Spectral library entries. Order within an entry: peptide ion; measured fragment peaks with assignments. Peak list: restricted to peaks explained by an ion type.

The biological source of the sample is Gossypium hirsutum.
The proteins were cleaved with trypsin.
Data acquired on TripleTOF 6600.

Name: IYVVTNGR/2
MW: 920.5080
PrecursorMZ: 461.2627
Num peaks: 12
136.08 12 imm Y
199.14 1 int(VV)
249.16 37 a2
277.16 45 b2
346.18 2 y3
376.22 11 b3
447.23 17 y4
475.30 1 b4
546.30 43 y5
645.37 100 y6
808.42 22 y7
921.52 39 precursor
Match confidence: 99%